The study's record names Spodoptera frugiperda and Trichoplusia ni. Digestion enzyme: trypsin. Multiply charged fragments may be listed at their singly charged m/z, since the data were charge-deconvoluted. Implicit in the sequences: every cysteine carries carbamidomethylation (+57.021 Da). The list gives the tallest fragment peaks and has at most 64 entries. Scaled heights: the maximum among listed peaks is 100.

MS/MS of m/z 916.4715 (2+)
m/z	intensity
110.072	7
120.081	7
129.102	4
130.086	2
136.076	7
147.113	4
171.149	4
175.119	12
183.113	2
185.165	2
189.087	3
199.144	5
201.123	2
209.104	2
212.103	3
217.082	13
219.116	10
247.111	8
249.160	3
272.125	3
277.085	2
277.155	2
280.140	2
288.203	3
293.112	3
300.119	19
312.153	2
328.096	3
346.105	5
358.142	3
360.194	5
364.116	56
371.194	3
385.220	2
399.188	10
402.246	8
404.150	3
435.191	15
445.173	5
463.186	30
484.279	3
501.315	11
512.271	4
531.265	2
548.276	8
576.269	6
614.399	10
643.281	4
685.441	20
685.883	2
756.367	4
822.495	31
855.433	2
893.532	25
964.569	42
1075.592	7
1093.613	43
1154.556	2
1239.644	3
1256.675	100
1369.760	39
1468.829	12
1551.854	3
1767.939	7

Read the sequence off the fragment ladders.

For precursor m/z 916.4715 and charge 2+: neutral mass 1830.928 Da.

y ladder, starting at 19.018 for water plus a proton, read from the C-terminus:
y1 175.119: +156.101 = R
y2 288.203: +113.084 = L/I
y3 402.246: +114.043 = N
y4 501.315: +99.069 = V
y5 614.399: +113.084 = L/I
y6 685.441: +71.042 = A
y7 822.495: +137.054 = H
y8 893.532: +71.037 = A
y9 964.569: +71.037 = A
y10 1093.613: +129.044 = E
y11 1256.675: +163.062 = Y
y12 1369.760: +113.085 = L/I
y13 1468.829: +99.069 = V
From: last y ion; to: whole peptide (MH+); difference: 363.11 = unidentified residues

b series, read from the N-terminus, starting from a proton (1.007):
b2 217.082: +216.075 = tentatively D + T, or E + S, order unknown
b3 364.116: +147.034 = M(+15.99)
b4 463.186: +99.070 = V
b5 576.269: +113.083 = L/I

These singly charged ions give only part of the sequence: [gap 216.075]M[Oxidation]VLYEAAHALVNLR. L stands for leucine or isoleucine, which have the same mass.

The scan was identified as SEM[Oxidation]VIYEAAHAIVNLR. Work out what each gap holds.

- SE: calculated 216.075, observed 216.075
Calculated mass 1830.930 Da; observed 1830.928 Da.

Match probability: 99%
Labelled peaks: 110.07 H immonium; 136.08 Y immonium; 175.12 y1; 189.09 a2; 209.10 int AH; 217.08 b2; 219.12 int M[Oxidation]V-CO; 247.11 int M[Oxidation]V; 249.16 int IY-CO; 272.13 int EAA; 277.09 int EM[Oxidation]; 277.16 int IY; 280.14 int AAH; 288.20 y2; 293.11 int YE; 300.12 b3-CH4SO; 346.11 b3-H2O; 360.19 int M[Oxidation]VI; 364.12 b3; 385.22 y3-NH3; 399.19 b4-CH4SO; 402.25 y3; 435.19 a4; 445.17 b4-H2O; 463.19 b4; 501.32 y4; 512.27 b5-CH4SO; 548.28 a5; 576.27 b5; 614.40 y5; 685.44 y6; 822.50 y7; 893.53 y8; 964.57 y9; 1075.59 y10-H2O; 1093.61 y10; 1154.56 b11-CH4SO; 1239.64 y11-NH3; 1256.68 y11; 1369.76 y12; 1468.83 y13